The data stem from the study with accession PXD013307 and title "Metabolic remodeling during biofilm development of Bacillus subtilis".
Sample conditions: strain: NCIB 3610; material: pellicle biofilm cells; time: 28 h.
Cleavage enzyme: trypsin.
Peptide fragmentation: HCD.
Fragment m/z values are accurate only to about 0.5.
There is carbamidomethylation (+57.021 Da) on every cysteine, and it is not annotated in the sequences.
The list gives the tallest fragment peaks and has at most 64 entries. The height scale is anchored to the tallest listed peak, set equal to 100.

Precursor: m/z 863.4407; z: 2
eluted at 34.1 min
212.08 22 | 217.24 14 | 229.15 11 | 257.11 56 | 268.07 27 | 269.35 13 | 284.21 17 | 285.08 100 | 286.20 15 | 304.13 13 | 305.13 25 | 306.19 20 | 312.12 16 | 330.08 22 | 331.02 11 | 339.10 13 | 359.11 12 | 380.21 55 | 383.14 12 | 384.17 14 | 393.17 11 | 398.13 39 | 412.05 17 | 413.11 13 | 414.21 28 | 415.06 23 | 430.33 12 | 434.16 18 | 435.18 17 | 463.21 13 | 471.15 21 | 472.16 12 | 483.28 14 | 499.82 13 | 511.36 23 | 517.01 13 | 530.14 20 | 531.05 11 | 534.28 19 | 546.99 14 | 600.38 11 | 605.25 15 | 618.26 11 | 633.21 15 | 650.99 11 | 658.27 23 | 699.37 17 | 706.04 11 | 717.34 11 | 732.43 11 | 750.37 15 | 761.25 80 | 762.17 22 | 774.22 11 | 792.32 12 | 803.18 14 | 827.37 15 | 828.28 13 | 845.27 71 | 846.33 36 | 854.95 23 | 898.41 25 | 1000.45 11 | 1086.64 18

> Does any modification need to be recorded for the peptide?
The answer is no.

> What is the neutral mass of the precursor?
1724.867 Da, where the mass equals 2 times (m/z − 1.00728).

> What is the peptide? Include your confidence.
HFIIESTHPSPFSAR
Posterior probability: 0.98

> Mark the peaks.
761.25 is y7; 898.41 is y8; 1086.64 is y10; 285.08 is b2; 398.13 is b3; 511.36 is b4; 463.21 is y4-NH3; 380.21 is b3-H2O; 257.11 is a2; 699.37 is a6; 483.28 is a4 or b8^2; 762.17 is y7 13C

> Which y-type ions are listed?
y7, y8 and y10.

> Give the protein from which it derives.
Uracil-DNA glycosylase (ung, P39615), residues 180 to 194.

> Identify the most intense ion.
The ion b2 gives the peak at m/z 285.08; it corresponds to the first 2 residues (HF), charge 1+.